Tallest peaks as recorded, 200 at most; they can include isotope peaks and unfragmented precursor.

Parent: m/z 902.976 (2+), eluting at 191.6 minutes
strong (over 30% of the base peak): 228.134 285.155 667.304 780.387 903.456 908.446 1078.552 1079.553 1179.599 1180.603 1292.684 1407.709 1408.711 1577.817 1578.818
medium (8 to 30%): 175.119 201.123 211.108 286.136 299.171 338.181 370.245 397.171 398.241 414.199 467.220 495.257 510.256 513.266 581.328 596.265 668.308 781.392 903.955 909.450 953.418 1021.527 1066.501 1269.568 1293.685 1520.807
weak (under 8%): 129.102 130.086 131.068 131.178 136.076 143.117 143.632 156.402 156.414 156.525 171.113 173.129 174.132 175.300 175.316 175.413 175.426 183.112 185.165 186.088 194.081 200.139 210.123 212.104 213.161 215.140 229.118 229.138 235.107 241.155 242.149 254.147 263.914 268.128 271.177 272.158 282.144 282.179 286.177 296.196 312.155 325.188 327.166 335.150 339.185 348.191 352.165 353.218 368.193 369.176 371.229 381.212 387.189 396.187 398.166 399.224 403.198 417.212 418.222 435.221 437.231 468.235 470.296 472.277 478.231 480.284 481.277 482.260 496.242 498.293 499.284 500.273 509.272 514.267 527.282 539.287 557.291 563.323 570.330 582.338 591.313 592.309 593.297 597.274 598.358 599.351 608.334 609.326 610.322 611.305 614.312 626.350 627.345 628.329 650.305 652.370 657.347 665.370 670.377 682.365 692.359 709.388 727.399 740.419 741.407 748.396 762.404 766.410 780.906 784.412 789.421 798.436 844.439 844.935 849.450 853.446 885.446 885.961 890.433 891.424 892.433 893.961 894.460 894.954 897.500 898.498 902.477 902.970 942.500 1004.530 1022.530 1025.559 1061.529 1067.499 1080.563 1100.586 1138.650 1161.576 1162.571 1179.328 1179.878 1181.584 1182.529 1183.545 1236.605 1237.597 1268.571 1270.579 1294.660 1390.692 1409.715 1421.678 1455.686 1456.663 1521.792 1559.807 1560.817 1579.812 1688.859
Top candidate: VQGLDLTGLQIAEEYR - 99%
PTMs: none
Molecular formula: C79H129N21O27
Intensity explained: 77%
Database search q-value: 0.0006
Fragment ions: 1078.552 -> y(9); 1179.599 -> y(10); 1577.817 -> y(14); 1407.709 -> y(12); 285.155 -> b(3); 228.134 -> b(2); 1578.818 -> y(14) iso1; 667.304 -> y(5); 1180.603 -> y(10) iso1; 1079.553 -> y(9) iso1; 1292.684 -> y(11); 908.446 -> y(7); 1408.711 -> y(12) iso1; 780.387 -> y(6); 211.108 -> b(2)-NH3; 338.181 -> y(2); 1021.527 -> y(8); 1293.685 -> y(11) iso1; 513.266 -> b(5); 370.245 -> a(4); 596.265 -> y(4); 414.199 -> int. QGLD; 467.220 -> y(3); 909.450 -> y(7) iso1; 175.119 -> y(1); 668.308 -> y(5) iso1; 398.241 -> b(4); 781.392 -> y(6) iso1; 299.171 -> int. QGL; 286.136 -> int. GLD; 1520.807 -> y(13); 201.123 -> int. LD-CO; 495.257 -> b(5)-H2O; 1022.530 -> y(8) iso1; 1521.792 -> y(13) iso1; 626.350 -> b(6); 598.358 -> a(6); 844.439 -> y(15)-H2O++; 709.388 -> b(7)-H2O; 186.088 -> int. QG; 902.970 -> precursor++; 844.935 -> y(15)-H2O++ iso1; 891.424 -> y(7)-NH3; 1409.715 -> y(12) iso2; 1025.559 -> b(10); 1579.812 -> y(14) iso2; 727.399 -> b(7); 897.500 -> b(9); 597.274 -> y(4) iso1; 399.224 -> int. GLDL; 1559.807 -> y(14)-H2O; 784.412 -> b(8); 894.460 -> precursor-NH3++; 1162.571 -> y(10)-NH3; 853.446 -> y(15)++; 268.128 -> b(3)-NH3; 1080.563 -> y(9) iso2; 894.954 -> precursor-NH3++ iso1; 387.189 -> int. DLTG; 496.242 -> b(5)-NH3; 171.113 -> int. GL; 136.076 -> Y immonium; 599.351 -> a(6) iso1; 200.139 -> a(2); 229.138 -> b(2) iso1; 608.334 -> b(6)-H2O; 893.961 -> precursor-H2O++; 1390.692 -> y(12)-NH3; 890.433 -> y(7)-H2O; 1061.529 -> y(9)-NH3; 898.498 -> b(9) iso1; 1138.650 -> b(11); 339.185 -> y(2) iso1; 1560.817 -> y(14)-H2O iso1; 143.117 -> int. GL-CO; 766.410 -> b(8)-H2O; 892.433 -> y(7)-NH3 iso1; 514.267 -> b(5) iso1; 229.118 -> int. LD; 254.147 -> int. LTG-H2O; 627.345 -> b(6) iso1; 1688.859 -> y(15)-NH3; 381.212 -> b(4)-NH3; 609.326 -> b(6)-NH3; 242.149 -> int. LQ; 272.158 -> int. LTG; 215.140 -> int. LT; 210.123 -> b(2)-H2O

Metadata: Enzymatic digestion was performed using trypsin. Spectra were recorded on Q Exactive using HCD fragmentation.